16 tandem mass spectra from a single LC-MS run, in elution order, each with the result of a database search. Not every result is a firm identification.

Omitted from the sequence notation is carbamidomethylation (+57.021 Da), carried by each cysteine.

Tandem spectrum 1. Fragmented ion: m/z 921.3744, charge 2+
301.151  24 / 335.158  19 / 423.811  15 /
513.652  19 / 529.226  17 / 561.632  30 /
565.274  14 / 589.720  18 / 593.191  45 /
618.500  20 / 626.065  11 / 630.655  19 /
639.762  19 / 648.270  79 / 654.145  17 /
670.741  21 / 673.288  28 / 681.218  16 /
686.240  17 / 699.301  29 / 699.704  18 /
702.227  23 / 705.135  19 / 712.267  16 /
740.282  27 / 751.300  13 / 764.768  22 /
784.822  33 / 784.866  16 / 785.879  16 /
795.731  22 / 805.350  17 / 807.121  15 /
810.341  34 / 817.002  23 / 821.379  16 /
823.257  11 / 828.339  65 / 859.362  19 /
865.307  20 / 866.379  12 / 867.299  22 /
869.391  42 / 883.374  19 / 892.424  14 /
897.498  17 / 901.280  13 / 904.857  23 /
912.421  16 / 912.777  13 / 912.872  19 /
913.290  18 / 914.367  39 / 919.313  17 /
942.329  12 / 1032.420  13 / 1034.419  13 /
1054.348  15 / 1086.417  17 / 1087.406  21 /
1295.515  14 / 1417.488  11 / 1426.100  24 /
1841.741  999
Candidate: WSGDTPICDHGSGHCR
Confidence in the match: strong, 90%
Formula: C74H108N26O26S2 | Monoisotopic mass: 1840.7370 Da | Observed mass: 1840.734 Da
Peaks accounted for:
- y4, 529.226
- y6, 673.288
- y7, 810.341
- y11, 1295.515
- y11(2+), 648.270
- y14(2+), 784.822
- y15(2+), 828.339
- b9, 1032.420
- y11-17(2+), 639.762
- parent-17(2+), 912.872
- parent, 1841.741

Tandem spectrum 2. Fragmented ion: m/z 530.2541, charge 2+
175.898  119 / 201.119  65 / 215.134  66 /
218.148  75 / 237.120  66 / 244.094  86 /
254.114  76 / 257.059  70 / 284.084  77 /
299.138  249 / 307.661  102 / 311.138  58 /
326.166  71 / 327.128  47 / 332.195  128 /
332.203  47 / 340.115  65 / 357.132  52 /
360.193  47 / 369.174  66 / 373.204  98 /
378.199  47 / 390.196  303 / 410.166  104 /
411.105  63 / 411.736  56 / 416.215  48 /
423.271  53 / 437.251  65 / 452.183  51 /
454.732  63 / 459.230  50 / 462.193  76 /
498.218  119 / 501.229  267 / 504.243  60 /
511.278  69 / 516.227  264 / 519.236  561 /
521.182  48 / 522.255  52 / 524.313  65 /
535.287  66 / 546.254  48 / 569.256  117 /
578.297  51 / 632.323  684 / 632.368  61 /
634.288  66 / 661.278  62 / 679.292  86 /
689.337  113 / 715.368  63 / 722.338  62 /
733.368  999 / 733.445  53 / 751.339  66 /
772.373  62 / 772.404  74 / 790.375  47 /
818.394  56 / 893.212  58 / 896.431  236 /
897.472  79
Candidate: YYTLEGDAK
Confidence in the match: very strong, 99%
Formula: C48H70N10O17 | Monoisotopic mass: 1058.4920 Da | Observed mass: 1058.494 Da
Peaks accounted for:
- y2, 218.148
- y4, 390.196
- y5, 519.236
- y6, 632.323
- y7, 733.368
- y8, 896.431
- b2, 327.128
- y2-17, 201.119
- y5-18, 501.229
- y6-18(2+), 307.661
- b3-18, 410.166
- a2, 299.138
- internal YTL, 378.199

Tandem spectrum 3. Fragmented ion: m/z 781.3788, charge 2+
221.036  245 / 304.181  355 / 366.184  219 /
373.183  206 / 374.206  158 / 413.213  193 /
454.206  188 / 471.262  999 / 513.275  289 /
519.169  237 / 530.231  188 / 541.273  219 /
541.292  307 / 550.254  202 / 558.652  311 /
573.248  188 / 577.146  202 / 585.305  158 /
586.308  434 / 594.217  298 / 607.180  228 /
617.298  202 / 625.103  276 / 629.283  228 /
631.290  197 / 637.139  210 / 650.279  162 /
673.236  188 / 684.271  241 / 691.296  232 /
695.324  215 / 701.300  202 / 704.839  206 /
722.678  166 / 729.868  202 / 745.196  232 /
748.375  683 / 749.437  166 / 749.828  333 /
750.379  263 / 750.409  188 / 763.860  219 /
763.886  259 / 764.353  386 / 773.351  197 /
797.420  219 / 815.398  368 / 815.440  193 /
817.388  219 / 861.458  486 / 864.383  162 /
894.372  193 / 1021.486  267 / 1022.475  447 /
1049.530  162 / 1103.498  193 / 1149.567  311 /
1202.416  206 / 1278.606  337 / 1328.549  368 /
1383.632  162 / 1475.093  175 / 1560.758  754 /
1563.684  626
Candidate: GVQQQCIYNPAQR
Confidence in the match: very strong, 99%
Formula: C65H104N22O21S | Monoisotopic mass: 1560.7467 Da | Observed mass: 1560.743 Da
Peaks accounted for:
- y4, 471.262
- y5, 585.305
- y6, 748.375
- y7, 861.458
- y8, 1021.486
- y9, 1149.567
- b4, 413.213
- b5, 541.273
- b6, 701.300
- y6-17(2+), 366.184
- b6-17, 684.271
- a5, 513.275

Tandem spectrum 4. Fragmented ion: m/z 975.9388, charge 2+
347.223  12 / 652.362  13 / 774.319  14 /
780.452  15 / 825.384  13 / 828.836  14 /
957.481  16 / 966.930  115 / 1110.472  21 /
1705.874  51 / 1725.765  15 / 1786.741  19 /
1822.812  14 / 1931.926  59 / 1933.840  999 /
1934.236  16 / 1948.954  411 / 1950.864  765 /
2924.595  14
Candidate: QPIMSHFGGEGCSTDSIK
Confidence in the match: weak, 60%
Observed mass: 1949.863 Da
Peaks accounted for:
- y3, 347.223
- y11, 1110.472
- y16, 1725.765
- y17, 1822.812
- b17-18, 1786.741
- parent-18(2+), 966.930
- parent, 1950.864

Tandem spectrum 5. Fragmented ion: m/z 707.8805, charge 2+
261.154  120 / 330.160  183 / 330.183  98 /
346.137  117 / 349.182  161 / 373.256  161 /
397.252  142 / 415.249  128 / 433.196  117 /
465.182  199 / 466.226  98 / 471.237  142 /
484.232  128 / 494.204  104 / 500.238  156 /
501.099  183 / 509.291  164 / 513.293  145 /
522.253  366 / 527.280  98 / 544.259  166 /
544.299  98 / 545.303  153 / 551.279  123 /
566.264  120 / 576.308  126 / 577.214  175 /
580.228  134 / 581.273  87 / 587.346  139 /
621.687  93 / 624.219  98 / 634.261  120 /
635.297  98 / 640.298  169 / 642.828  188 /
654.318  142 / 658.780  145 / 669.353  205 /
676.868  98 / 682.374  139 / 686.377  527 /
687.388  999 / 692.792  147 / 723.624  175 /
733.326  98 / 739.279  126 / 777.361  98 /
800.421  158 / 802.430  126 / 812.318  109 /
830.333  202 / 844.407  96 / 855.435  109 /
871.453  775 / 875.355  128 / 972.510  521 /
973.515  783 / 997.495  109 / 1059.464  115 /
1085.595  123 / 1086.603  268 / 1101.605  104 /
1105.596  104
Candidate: TDLITANPSQINK
Confidence in the match: very strong, 99%
Formula: C60H103N17O22 | Monoisotopic mass: 1413.7464 Da | Observed mass: 1413.746 Da
Peaks accounted for:
- y2, 261.154
- y6, 686.377
- y7, 800.421
- y8, 871.453
- y9, 972.510
- y10, 1085.595
- b3, 330.160
- b5, 544.299
- y6-17, 669.353

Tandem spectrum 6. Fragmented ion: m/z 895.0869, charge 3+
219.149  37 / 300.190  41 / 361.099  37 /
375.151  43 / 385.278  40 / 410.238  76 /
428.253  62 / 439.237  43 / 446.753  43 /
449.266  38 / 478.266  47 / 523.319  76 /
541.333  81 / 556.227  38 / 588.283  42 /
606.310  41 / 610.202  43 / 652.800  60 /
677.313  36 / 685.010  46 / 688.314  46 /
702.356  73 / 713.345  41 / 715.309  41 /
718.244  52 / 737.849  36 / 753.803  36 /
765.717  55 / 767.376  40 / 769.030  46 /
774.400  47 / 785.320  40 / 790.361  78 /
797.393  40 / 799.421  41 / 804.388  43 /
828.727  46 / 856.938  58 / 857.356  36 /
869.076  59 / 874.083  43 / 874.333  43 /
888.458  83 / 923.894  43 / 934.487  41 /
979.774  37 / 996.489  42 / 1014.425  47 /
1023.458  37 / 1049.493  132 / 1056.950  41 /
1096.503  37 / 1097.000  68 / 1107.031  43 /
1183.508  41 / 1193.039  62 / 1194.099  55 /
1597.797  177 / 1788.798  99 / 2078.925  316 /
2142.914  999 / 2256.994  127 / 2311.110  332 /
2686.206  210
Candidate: ISVQIPEADKDM(ox)YECSVSHAM(ox)LK
Confidence in the match: strong, 90%
Formula: C113H183N29O40S3 | Monoisotopic mass: 2682.2339 Da | Observed mass: 2682.239 Da
Peaks accounted for:
- y4, 478.266
- y6, 702.356
- y8, 888.458
- y18, 2142.914
- b3, 300.190
- b4, 428.253
- b5, 541.333
- y14-17(2+), 857.356
- y17-18(2+), 1014.425
- y20-18(2+), 1183.508
- b4-18, 410.238
- b5-18, 523.319

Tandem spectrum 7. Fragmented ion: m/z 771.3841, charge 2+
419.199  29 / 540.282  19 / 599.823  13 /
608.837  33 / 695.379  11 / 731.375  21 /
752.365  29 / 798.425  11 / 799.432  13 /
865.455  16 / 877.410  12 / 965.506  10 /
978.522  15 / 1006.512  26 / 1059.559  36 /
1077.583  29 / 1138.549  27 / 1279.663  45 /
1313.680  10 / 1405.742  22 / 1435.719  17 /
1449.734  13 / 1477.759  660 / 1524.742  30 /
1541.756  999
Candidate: FDRPFMVIVM(ox)DR
Confidence in the match: strong, 90%
Formula: C69H108N18O18S2 | Monoisotopic mass: 1540.7530 Da | Observed mass: 1540.754 Da
Peaks accounted for:
- y10, 1279.663
- b3, 419.199
- b8, 1006.512
- y6-17, 731.375
- y9-64, 1059.559
- a8, 978.522
- parent, 1541.756

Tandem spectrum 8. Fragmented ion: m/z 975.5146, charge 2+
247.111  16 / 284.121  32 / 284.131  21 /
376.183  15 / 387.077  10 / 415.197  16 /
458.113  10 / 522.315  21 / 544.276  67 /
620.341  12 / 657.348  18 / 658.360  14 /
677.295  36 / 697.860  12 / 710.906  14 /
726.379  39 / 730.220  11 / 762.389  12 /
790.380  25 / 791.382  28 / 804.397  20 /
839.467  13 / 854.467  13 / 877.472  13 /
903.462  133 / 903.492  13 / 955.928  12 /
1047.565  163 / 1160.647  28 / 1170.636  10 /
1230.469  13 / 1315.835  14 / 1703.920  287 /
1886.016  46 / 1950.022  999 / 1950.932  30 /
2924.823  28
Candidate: M(ox)VPADFLIPAQTQHPIR
Confidence in the match: strong, 90%
Formula: C88H140N24O24S | Monoisotopic mass: 1949.0193 Da | Observed mass: 1949.015 Da
Peaks accounted for:
- y4, 522.315
- y9, 1047.565
- y10, 1160.647
- y12(2+), 710.906
- y15, 1703.920
- b2, 247.111
- b4, 415.197
- b6, 677.295
- b7, 790.380
- b8, 903.462
- b7-64, 726.379
- b8-64, 839.467
- a7, 762.389
- parent, 1950.022
- internal DFL, 376.183
- internal PADFL, 544.276

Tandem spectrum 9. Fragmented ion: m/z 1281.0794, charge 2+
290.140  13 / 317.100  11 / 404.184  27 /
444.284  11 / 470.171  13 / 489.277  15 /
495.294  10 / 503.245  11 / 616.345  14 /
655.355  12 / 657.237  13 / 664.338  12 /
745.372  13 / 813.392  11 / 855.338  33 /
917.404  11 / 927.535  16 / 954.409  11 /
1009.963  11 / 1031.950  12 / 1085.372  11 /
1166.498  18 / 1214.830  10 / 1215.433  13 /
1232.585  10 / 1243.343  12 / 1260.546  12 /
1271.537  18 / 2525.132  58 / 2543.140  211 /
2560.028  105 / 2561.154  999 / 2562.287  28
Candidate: IAQLEEELEEEQCNTELVNDR
Confidence in the match: weak, 60%
Observed mass: 2560.144 Da
Peaks accounted for:
- y3, 404.184
- y5, 616.345
- y6, 745.372
- b7, 813.392
- parent, 2561.154

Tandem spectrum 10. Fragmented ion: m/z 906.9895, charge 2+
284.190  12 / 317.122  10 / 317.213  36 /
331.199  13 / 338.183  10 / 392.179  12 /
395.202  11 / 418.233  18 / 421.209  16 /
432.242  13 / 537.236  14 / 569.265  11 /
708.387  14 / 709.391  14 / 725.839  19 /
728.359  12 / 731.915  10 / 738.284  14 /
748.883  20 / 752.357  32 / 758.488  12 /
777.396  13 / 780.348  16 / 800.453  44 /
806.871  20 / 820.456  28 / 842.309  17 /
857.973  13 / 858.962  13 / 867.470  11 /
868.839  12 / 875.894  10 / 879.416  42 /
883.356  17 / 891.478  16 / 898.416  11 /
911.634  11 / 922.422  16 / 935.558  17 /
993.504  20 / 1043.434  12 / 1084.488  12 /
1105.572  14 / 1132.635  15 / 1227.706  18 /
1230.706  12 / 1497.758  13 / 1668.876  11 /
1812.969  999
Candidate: VDLEEGHVIIYLDGLK
Confidence in the match: weak, 45%
Next best: VDLEEGHVIIYIDGLK, weak, 45%
The I/L forms fit the peaks equally well.
Observed mass: 1811.964 Da
Peaks accounted for, assuming the first:
- y3, 317.213
- y4, 432.242
- y6, 708.387
- y11, 1227.706
- b7, 780.348
- b8, 879.416
- b10, 1105.572
- b13(2+), 748.883
- b14(2+), 777.396
- a7, 752.357
- parent, 1812.969

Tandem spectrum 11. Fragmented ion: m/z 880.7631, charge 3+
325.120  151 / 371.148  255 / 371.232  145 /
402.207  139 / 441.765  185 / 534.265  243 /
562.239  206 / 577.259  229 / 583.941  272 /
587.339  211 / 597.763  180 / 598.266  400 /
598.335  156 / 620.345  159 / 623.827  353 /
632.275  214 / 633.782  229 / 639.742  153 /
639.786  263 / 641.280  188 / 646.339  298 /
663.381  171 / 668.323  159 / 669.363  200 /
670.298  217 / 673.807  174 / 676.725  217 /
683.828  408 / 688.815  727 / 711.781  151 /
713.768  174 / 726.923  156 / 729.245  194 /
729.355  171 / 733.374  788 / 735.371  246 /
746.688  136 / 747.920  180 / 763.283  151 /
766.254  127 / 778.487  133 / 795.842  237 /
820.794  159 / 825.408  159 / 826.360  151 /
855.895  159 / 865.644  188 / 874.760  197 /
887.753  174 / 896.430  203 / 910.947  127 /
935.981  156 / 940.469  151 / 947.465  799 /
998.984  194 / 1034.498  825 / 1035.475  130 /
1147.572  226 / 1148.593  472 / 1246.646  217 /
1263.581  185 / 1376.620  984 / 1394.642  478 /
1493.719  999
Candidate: VHLLEADDDDASLVLSDVSLDDVGK
Confidence in the match: strong, 90%
Formula: C112H182N28O45 | Monoisotopic mass: 2639.2814 Da | Observed mass: 2639.267 Da
Peaks accounted for:
- y6, 646.339
- y7, 733.374
- y9, 947.465
- y10, 1034.498
- y11, 1147.572
- y12, 1246.646
- y12(2+), 623.827
- b6, 663.381
- b10(2+), 562.239
- b11(2+), 597.763
- b12(2+), 641.280
- b13, 1394.642
- b14, 1493.719
- b12-18(2+), 632.275
- b13-18, 1376.620
- b13-18(2+), 688.815
- parent-18(3+), 874.760

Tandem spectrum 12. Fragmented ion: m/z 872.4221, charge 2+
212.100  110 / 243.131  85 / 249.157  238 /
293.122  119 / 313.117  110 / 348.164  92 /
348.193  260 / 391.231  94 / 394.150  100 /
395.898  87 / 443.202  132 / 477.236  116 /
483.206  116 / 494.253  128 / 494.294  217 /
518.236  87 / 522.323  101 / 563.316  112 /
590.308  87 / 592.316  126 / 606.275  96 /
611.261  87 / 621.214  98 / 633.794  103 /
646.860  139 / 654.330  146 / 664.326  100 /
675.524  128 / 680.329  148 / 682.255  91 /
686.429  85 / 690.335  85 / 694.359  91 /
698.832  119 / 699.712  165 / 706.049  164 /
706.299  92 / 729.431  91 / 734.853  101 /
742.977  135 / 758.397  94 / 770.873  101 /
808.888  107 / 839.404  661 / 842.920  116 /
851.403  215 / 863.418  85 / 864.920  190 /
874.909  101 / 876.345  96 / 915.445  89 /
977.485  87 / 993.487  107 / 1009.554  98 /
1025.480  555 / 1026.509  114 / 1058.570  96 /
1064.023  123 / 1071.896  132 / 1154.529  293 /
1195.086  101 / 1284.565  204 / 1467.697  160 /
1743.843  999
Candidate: YIALEEWANCFSIK
Confidence in the match: very strong, 99%
Formula: C81H118N18O23S | Monoisotopic mass: 1742.8338 Da | Observed mass: 1742.830 Da
Peaks accounted for:
- y4, 494.294
- y5, 654.330
- y7, 839.404
- y8, 1025.480
- y9, 1154.529
- y11(2+), 698.832
- y12, 1467.697
- b3, 348.193
- b5, 590.308
- a2, 249.157
- parent-18(2+), 863.418
- parent, 1743.843

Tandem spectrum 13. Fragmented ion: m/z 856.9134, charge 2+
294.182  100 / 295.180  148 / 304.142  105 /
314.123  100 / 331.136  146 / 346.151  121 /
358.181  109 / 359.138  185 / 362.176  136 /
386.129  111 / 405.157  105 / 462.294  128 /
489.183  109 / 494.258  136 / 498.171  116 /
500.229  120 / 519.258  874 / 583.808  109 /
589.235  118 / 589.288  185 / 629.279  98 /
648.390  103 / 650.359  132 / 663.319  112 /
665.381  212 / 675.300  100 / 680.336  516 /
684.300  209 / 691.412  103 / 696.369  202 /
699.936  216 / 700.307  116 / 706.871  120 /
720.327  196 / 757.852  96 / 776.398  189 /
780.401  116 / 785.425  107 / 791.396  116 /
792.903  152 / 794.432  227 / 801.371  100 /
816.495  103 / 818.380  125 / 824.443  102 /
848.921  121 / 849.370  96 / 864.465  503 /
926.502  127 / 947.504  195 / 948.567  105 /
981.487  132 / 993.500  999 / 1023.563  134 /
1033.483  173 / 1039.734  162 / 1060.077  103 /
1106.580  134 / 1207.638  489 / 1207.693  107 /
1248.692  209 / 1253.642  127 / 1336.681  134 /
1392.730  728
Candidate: MASSETIEAIWAEFK
Confidence in the match: very strong, 99%
Formula: C77H117N17O25S | Monoisotopic mass: 1711.8127 Da | Observed mass: 1711.812 Da
Peaks accounted for:
- y2, 294.182
- y4, 494.258
- y5, 680.336
- y7, 864.465
- y8, 993.500
- y9, 1106.580
- y10, 1207.638
- y11, 1336.681
- y14(2+), 791.396
- b7, 720.327
- b8, 849.370
- b10, 1033.483
- y5-17, 663.319
- y6-17, 776.398
- b4-18, 359.138
- b6-18, 589.235

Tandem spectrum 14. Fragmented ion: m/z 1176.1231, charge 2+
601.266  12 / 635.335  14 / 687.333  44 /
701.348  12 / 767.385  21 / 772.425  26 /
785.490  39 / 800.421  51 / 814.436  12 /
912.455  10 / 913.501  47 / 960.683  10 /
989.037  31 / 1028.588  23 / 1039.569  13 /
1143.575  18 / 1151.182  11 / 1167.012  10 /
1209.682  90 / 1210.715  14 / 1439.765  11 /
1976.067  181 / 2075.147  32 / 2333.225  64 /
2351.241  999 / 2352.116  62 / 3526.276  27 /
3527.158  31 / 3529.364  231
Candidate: FEVPDVLINDPPTEPLSLLSR
Confidence in the match: strong, 90%
Formula: C107H171N25O34 | Monoisotopic mass: 2350.2420 Da | Observed mass: 2350.232 Da
Peaks accounted for:
- y7, 785.490
- y11, 1209.682
- y18, 1976.067
- y19, 2075.147
- b6, 687.333
- b7, 800.421
- b8, 913.501
- a7, 772.425
- parent, 2351.241
- internal PPTEPL, 635.335

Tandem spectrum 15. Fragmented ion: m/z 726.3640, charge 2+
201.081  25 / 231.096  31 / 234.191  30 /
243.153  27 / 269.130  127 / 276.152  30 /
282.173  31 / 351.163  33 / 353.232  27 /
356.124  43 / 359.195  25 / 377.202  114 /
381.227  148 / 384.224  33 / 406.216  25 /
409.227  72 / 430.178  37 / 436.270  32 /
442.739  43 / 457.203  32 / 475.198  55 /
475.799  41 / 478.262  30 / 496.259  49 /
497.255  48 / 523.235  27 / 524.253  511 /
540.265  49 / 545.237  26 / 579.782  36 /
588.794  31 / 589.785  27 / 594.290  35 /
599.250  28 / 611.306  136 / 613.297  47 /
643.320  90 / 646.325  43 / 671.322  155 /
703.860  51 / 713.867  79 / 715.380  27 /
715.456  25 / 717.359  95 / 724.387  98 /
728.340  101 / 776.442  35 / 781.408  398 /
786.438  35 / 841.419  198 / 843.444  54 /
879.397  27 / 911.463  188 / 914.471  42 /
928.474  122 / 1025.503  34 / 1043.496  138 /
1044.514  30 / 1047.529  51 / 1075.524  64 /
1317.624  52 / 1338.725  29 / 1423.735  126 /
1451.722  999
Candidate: YFRGFGILCYR
Confidence in the match: strong, 85%
Formula: C69H98N18O15S | Monoisotopic mass: 1450.7180 Da | Observed mass: 1450.713 Da
Peaks accounted for:
- y4, 611.306
- y5, 724.387
- y6, 781.408
- y7, 928.474
- b4, 524.253
- b5, 671.322
- b6, 728.340
- b7, 841.419
- parent-18(2+), 717.359
- parent, 1451.722

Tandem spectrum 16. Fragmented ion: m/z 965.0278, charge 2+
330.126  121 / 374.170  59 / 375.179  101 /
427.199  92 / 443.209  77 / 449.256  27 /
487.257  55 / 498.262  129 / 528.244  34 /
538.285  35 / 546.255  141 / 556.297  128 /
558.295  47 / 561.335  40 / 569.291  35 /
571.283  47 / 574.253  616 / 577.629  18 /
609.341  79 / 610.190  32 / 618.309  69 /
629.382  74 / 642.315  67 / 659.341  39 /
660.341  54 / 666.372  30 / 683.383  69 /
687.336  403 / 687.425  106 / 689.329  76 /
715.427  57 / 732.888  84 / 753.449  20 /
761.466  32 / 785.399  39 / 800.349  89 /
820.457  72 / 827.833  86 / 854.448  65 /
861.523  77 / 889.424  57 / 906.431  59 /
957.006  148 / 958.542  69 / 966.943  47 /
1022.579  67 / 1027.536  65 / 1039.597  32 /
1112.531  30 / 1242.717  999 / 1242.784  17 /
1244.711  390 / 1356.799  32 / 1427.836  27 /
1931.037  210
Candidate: MIEEAIPGIDVLSLMIGK
Confidence in the match: strong, 85%
Formula: C86H149N19O26S2 | Monoisotopic mass: 1928.0363 Da | Observed mass: 1928.041 Da
Peaks accounted for:
- y5, 561.335
- y7, 761.466
- y12, 1242.717
- b3, 374.170
- b5, 574.253
- b6, 687.336
- y9-17, 958.542
- a5, 546.255
- a6, 659.341

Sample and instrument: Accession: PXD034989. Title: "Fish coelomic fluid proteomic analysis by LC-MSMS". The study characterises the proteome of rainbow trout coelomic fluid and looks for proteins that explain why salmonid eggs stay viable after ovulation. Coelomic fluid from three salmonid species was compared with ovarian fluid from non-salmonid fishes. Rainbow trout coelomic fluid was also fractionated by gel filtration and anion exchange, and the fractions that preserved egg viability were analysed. Cleaved with trypsin. Run on timsTOF Pro.